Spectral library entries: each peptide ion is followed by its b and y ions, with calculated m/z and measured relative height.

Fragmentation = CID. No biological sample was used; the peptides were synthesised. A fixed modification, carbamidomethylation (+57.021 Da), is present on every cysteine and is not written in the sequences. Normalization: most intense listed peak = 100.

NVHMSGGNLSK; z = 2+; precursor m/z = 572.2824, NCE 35
```
- (214.119 1) = b2
- (234.145 3) = y2
- (285.129 1) = b5^2
- (288.161 1) = y6^2
- (342.150 1) = b7^2
- (347.229 1) = y3
- (351.178 9) = b3
- (397.197 1) = y8^2
- (399.172 1) = b8^2
- (455.714 1) = b9^2
- (461.272 2) = y4
- (465.727 100) = y9^2
- (482.218 8) = b4
- (499.230 3) = b10^2
- (515.261 17) = y10^2
- (518.293 4) = y5
- (575.315 1) = y6
- (626.271 1) = b6
- (662.347 22) = y7
- (683.293 2) = b7
- (793.387 28) = y8
- (797.336 2) = b8
- (910.420 6) = b9
- (930.446 16) = y9
- (997.452 8) = b10
- (1029.515 2) = y10
```

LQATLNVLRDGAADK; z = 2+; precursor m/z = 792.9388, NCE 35
```
- (242.150 12) = b2
- (262.140 10) = y2
- (313.187 8) = b3
- (333.177 17) = y3
- (404.214 3) = y4
- (414.235 6) = b4
- (423.227 1) = y8^2
- (461.235 63) = y5
- (472.762 1) = y9^2
- (505.311 1) = b9^2
- (527.319 4) = b5
- (529.783 3) = y10^2
- (576.262 23) = y6
- (586.325 17) = y11^2
- (591.336 3) = b11^2
- (626.854 6) = b12^2
- (636.849 27) = y12^2
- (641.362 2) = b6
- (662.373 4) = b13^2
- (672.367 66) = y13^2
- (719.886 8) = b14^2
- (732.363 37) = y7
- (736.397 20) = y14^2
- (740.430 10) = b7
- (845.448 47) = y8
- (853.514 5) = b8
- (944.516 21) = y9
- (1009.615 30) = b9
- (1058.559 64) = y10
- (1124.642 100) = b10
- (1171.643 29) = y11
- (1181.664 8) = b11
- (1252.701 29) = b12
- (1272.691 23) = y12
- (1323.738 35) = b13
- (1343.728 45) = y13
- (1438.765 43) = b14
- (1471.786 1) = y14
```

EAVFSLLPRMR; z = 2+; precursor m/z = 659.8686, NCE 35
```
- (201.087 8) = b2
- (300.155 12) = b3
- (306.159 6) = y2
- (393.244 3) = y6^2
- (436.760 8) = y7^2
- (447.224 4) = b4
- (462.261 3) = y3
- (507.293 5) = b9^2
- (510.295 28) = y8^2
- (534.256 4) = b5
- (559.313 55) = y4
- (559.829 55) = y9^2
- (595.347 100) = y10^2
- (647.340 7) = b6
- (672.397 21) = y5
- (760.424 8) = b7
- (785.481 10) = y6
- (857.477 5) = b8
- (872.513 20) = y7
- (1013.578 9) = b9
- (1019.582 11) = y8
- (1118.650 2) = y9
- (1144.618 25) = b10
- (1189.687 2) = y10
```

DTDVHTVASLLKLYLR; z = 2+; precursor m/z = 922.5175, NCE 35
```
- (288.203 2) = y2
- (332.109 5) = b3
- (420.198 1) = b8^2
- (431.177 2) = b4
- (451.266 13) = y3
- (463.714 1) = b9^2
- (520.256 1) = b10^2
- (538.845 2) = y9^2
- (564.350 22) = y4
- (568.236 20) = b5
- (588.379 1) = y10^2
- (638.903 4) = y11^2
- (669.284 28) = b6
- (692.445 22) = y5
- (697.388 2) = b13^2
- (707.432 61) = y12^2
- (756.967 49) = y13^2
- (768.352 17) = b7
- (778.920 12) = b14^2
- (805.529 28) = y6
- (814.480 8) = y14^2
- (835.462 2) = b15^2
- (839.389 21) = b8
- (865.004 53) = y15^2
- (918.614 1) = y7
- (926.421 2) = b9
- (1005.646 46) = y8
- (1039.505 6) = b10
- (1076.683 100) = y9
- (1152.589 14) = b11
- (1175.751 72) = y10
- (1276.799 71) = y11
- (1280.684 6) = b12
- (1393.769 7) = b13
- (1413.858 24) = y12
- (1512.926 1) = y13
- (1556.832 3) = b14
- (1627.953 1) = y14
- (1669.916 5) = b15
- (1729.001 1) = y15
```

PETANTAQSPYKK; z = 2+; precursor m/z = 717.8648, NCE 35
```
- (227.103 15) = b2
- (275.208 7) = y2
- (328.150 19) = b3
- (375.711 1) = y6^2
- (399.187 10) = b4
- (411.229 1) = y7^2
- (438.271 5) = y3
- (461.753 1) = y8^2
- (513.230 13) = b5
- (518.775 9) = y9^2
- (535.324 54) = y4
- (554.293 5) = y10^2
- (604.817 100) = y11^2
- (614.278 8) = b6
- (622.356 62) = y5
- (644.812 12) = b12^2
- (669.338 32) = y12^2
- (685.315 12) = b7
- (750.414 24) = y6
- (813.374 14) = b8
- (821.452 53) = y7
- (900.406 17) = b9
- (922.499 48) = y8
- (997.458 2) = b10
- (1036.542 63) = y9
- (1107.579 37) = y10
- (1160.522 14) = b11
- (1208.627 61) = y11
- (1288.617 19) = b12
- (1337.670 5) = y12
```

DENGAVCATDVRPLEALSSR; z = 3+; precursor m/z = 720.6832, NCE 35
```
- (245.077 9) = b2
- (262.151 2) = y2
- (267.156 1) = y5^2
- (331.677 2) = y6^2
- (349.183 4) = y3
- (359.120 8) = b3
- (388.219 3) = y7^2
- (416.141 5) = b4
- (462.267 2) = y4
- (487.178 11) = b5
- (514.796 24) = y9^2
- (533.304 10) = y5
- (564.330 35) = y10^2
- (586.247 14) = b6
- (621.844 15) = y11^2
- (644.783 17) = b12^2
- (662.347 13) = y6
- (672.367 15) = y12^2
- (693.309 28) = b13^2
- (707.886 49) = y13^2
- (746.277 5) = b7
- (749.851 5) = b14^2
- (787.901 100) = y14^2
- (814.373 2) = b15^2
- (817.315 8) = b8
- (837.436 50) = y15^2
- (849.891 3) = b16^2
- (872.484 17) = y8
- (872.954 17) = y16^2
- (901.465 41) = y17^2
- (906.433 3) = b17^2
- (918.362 4) = b9
- (949.949 16) = b18^2
- (958.486 70) = y18^2
- (993.465 5) = b19^2
- (1023.008 2) = y19^2
- (1028.585 11) = y9
- (1033.389 4) = b10
- (1127.653 4) = y10
- (1132.458 4) = b11
- (1242.680 3) = y11
- (1288.559 1) = b12
- (1343.728 1) = y12
```

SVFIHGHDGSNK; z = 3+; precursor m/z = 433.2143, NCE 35
```
- (131.081 1) = y2^2
- (147.113 1) = y1
- (187.108 6) = b2
- (203.108 1) = y4^2
- (260.622 1) = y5^2
- (261.156 1) = y2
- (321.174 1) = b6^2
- (329.151 1) = y6^2
- (334.176 1) = b3
- (348.188 1) = y3
- (357.662 1) = y7^2
- (389.703 1) = b7^2
- (405.209 2) = y4
- (447.217 1) = b8^2
- (447.260 1) = b4
- (475.728 1) = b9^2
- (482.733 7) = y9^2
- (519.244 1) = b10^2
- (520.236 2) = y5
- (556.268 100) = y10^2
- (584.319 1) = b5
- (605.802 1) = y11^2
- (641.341 1) = b6
- (657.295 1) = y6
- (714.317 1) = y7
- (778.399 1) = b7
- (851.375 1) = y8
- (893.426 1) = b8
- (964.460 1) = y9
```

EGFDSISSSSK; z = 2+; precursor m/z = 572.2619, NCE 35
```
- (187.071 1) = b2
- (234.145 5) = y2
- (248.124 1) = y5^2
- (321.177 12) = y3
- (334.140 2) = b3
- (348.182 1) = y7^2
- (405.696 1) = y8^2
- (408.209 31) = y4
- (449.167 4) = b4
- (479.230 5) = y9^2
- (495.241 100) = y5
- (507.741 1) = y10^2
- (536.199 6) = b5
- (608.325 30) = y6
- (649.283 3) = b6
- (695.357 30) = y7
- (736.315 1) = b7
- (810.384 19) = y8
- (823.347 1) = b8
- (910.379 1) = b9
- (957.452 4) = y9
- (997.411 1) = b10
- (1014.474 1) = y10
```

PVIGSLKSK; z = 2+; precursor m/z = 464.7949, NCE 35
```
- (147.113 3) = y1
- (197.128 35) = b2
- (234.145 4) = y2
- (238.166 1) = y4^2
- (310.192 9) = y6^2
- (310.213 9) = b3
- (348.226 1) = b7^2
- (362.240 3) = y3
- (366.734 7) = y7^2
- (367.234 7) = b4
- (391.742 2) = b8^2
- (416.269 10) = y8^2
- (454.266 4) = b5
- (475.324 2) = y4
- (562.356 6) = y5
- (567.350 5) = b6
- (619.377 41) = y6
- (695.445 8) = b7
- (732.461 100) = y7
- (782.477 5) = b8
- (831.530 7) = y8
```

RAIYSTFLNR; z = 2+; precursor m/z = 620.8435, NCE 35
```
- (175.119 5) = y1
- (228.146 7) = b2
- (289.162 4) = y2
- (296.166 2) = b5^2
- (341.230 8) = b3
- (369.201 2) = y6^2
- (402.246 8) = y3
- (450.732 1) = y7^2
- (504.293 19) = b4
- (507.274 1) = y8^2
- (533.788 3) = b9^2
- (542.793 1) = y9^2
- (549.314 9) = y4
- (591.325 27) = b5
- (650.362 15) = y5
- (692.373 33) = b6
- (737.394 32) = y6
- (839.441 80) = b7
- (900.457 41) = y7
- (952.525 76) = b8
- (1013.541 51) = y8
- (1066.568 91) = b9
- (1084.579 100) = y9
```